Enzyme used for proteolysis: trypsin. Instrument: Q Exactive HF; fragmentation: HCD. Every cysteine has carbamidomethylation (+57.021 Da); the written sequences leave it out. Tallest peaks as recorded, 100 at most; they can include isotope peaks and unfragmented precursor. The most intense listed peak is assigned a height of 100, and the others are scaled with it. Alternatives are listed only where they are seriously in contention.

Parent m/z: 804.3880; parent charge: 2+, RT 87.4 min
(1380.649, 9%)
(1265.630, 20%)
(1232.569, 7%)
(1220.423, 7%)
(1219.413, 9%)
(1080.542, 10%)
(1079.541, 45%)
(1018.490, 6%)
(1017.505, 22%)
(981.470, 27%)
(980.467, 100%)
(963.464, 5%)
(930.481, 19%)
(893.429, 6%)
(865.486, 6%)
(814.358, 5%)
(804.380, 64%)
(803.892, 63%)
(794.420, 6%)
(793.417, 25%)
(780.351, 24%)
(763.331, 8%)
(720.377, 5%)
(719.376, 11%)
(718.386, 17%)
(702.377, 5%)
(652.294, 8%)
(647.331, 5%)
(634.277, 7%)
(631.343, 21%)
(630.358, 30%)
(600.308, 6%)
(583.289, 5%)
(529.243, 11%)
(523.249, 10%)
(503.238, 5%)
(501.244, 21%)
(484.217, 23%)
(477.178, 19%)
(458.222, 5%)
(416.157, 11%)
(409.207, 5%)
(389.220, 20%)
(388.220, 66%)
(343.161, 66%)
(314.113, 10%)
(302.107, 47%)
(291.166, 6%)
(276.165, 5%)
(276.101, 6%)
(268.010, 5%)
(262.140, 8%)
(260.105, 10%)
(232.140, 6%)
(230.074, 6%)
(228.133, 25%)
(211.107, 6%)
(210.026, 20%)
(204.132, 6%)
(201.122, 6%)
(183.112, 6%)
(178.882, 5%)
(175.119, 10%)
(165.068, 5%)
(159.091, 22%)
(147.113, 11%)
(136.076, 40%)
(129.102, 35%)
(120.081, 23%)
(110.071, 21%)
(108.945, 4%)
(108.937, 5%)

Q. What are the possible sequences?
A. INDWVSLQENFDK 99%

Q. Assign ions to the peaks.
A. [(120.081, "imm(F)"), (129.102, "y1-H2O"), (147.113, "y1"), (159.091, "imm(W)"), (183.112, "internal-SL-H2O"), (201.122, "internal-SL"), (211.107, "b2-NH3"), (228.133, "b2"), (262.140, "y2"), (343.161, "b3"), (409.207, "y3"), (416.157, "internal-NDW"), (458.222, "internal-SLQE"), (501.244, "a4"), (523.249, "y4"), (529.243, "b4"), (634.277, "y5-H2O"), (652.294, "y5"), (763.331, "y6-NH3"), (780.351, "y6"), (893.429, "y7"), (980.467, "y8"), (981.470, "y8 13C"), (1079.541, "y9"), (1080.542, "y9 13C"), (1265.630, "y10"), (1380.649, "y11")]

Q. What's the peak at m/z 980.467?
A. For m/z 980.467, the assignment is y8: the last 8 residues (SLQENFDK), charge 1+.

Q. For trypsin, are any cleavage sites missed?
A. None.

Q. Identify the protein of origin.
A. Eukaryotic translation initiation factor 3 subunit C (TIF3C1, O49160), residues 76 to 88 (other genes whose proteins hold it: 3).